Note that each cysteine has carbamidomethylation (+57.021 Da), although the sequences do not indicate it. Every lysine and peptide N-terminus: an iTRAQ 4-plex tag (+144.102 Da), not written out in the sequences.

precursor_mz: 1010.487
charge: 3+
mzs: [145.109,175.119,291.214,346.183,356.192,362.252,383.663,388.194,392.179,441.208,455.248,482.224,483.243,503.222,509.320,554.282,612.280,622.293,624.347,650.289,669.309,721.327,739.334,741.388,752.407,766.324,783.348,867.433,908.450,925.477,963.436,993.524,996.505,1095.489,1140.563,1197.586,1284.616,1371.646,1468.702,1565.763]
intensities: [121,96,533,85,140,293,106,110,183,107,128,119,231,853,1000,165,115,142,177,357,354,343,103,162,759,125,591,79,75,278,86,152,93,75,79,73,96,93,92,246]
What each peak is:
145.109  intact tag
175.119  y1
346.183  b2
356.192  y3-NH3
383.663  b6-NH3(2+)
392.179  b6(2+)
441.208  internal PTNQ
455.248  a3
482.224  b8-H2O(2+)
483.243  b3
554.282  b4
612.280  b10(2+)
669.309  b5
741.388  y7
766.324  b6-NH3
783.348  b6
908.450  y9-NH3
925.477  y9
963.436  b8-H2O
996.505  y10
1095.489  b9
1140.563  y12
1197.586  y13
1284.616  y14
1371.646  y15
1468.702  y16
1565.763  y17
Hits:
1) SNHADNPTNQQLPPSSGGSAPSPSPSPTR	confident, 99%
Formula: C122[13C]3H197N40[15N]O47 | Calculated monoisotopic mass: 3028.4357 Da | Explained intensity: 46% | Precursor neutral mass: 3028.439 Da

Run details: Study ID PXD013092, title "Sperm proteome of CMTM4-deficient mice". The sample material stems from Mus musculus. Experimental condition: material: sperm; itraq mix: Cmtm4 knockout and wild type. The proteins had been digested by trypsin. Mass spectrometer used: Q Exactive.